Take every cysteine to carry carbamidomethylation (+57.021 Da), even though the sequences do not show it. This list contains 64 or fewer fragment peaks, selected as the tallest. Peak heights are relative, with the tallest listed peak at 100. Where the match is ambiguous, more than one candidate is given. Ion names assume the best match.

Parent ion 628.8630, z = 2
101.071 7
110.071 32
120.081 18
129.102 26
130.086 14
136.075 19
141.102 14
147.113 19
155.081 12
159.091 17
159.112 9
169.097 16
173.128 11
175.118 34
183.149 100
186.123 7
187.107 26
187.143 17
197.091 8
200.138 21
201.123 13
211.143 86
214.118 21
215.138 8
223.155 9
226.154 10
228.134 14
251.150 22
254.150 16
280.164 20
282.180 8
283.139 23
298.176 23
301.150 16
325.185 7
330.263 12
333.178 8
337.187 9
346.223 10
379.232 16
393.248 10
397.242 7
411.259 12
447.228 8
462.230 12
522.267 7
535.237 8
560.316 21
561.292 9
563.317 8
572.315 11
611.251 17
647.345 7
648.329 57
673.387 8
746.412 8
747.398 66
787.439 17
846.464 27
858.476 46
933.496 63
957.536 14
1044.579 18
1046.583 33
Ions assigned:
ion	m/z
y1 +R	175.118
y4 +SAQ[Deamidated]	462.230
y5 +V	561.292
y6 +S	648.329
y7 +V	747.398
y8 +V	846.464
y9 +S	933.496
y10 +I	1046.583
y11 2+ +P	572.315
b2 +LP	211.143
b4 +IS	411.259
y11-H2O 2+	563.317
b4-H2O	393.248
a2	183.149
int. SV-CO	159.112
int. SV-H2O	169.097
int. IS-CO	173.128
int. SV	187.107
int. IS	201.123
int. PIS-H2O	280.164
int. PIS	298.176
int. PISV	397.242
Potential peptides:
#1 LPISVVSVSAQ[Deamidated]R (prob. 95%)
Precursor mass error: -1.7 ppm | Explained intensity: 51% | Bond coverage: 9 of 11 | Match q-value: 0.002 | From protein: Ribosomal 40S subunit protein S17B (DASC09_033100, A0AAV5QN69) | Residues: 117-128 | Residues whose order the peaks leave open: S9-Q11

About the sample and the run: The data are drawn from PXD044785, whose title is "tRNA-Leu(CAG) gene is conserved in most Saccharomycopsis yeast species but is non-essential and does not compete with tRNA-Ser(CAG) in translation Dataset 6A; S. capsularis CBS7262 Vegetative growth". This sample is of Saccharomycopsis capsularis origin. The sample: strain: CBS7262; material: cells; time: vegetative growth, 3 days; medium: YPD agar. The proteins underwent trypsin digestion. MS2 spectra: HCD, acquired on Q Exactive.